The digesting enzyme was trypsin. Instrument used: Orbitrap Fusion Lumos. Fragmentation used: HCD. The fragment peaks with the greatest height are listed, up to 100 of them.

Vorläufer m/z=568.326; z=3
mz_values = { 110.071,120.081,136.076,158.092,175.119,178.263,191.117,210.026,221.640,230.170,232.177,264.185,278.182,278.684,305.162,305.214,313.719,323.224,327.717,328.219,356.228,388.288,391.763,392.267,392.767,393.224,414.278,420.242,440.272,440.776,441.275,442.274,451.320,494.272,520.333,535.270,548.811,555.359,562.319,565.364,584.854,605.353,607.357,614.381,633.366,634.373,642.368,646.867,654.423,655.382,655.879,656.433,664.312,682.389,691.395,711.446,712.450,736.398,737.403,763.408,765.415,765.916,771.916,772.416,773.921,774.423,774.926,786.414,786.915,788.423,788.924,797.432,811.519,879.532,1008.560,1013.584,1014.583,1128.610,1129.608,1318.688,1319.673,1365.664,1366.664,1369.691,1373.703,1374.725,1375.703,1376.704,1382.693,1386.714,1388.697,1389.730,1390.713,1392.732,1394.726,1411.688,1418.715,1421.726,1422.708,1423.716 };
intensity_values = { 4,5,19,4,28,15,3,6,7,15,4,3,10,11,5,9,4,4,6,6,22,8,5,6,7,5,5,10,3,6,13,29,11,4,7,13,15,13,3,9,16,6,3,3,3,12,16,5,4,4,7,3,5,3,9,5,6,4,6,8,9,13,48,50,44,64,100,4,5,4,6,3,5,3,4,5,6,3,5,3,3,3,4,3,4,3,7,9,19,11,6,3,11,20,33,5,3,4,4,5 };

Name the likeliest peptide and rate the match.
(+304.21)-DDEK(+304.21)LTAFR - high, 99%

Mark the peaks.
175.119 -> y(1), 393.224 -> y(3), 494.272 -> y(4), 607.357 -> y(5), 520.333 -> y(6)^2+, 584.854 -> y(7)^2+, 642.368 -> y(8)^2+, 420.242 -> b(1), 535.270 -> b(2), 664.312 -> b(3), 548.811 -> b(4)^2+, 605.353 -> b(5)^2+, 655.879 -> b(6)^2+, 691.395 -> b(7)^2+, 158.092 -> y(1)-NH3, 305.162 -> y(2)-NH3, 633.366 -> y(8)-H2O^2+, 646.867 -> b(6)-H2O^2+, 682.389 -> b(7)-H2O^2+, 562.319 -> precursor-H2O^3+, 120.081 -> immonium F, 305.214 -> tag ion

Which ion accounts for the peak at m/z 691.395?
m/z 691.395 is labelled b(7)^2+, which refers to the first 7 residues (DDEKLTA), charge 2+.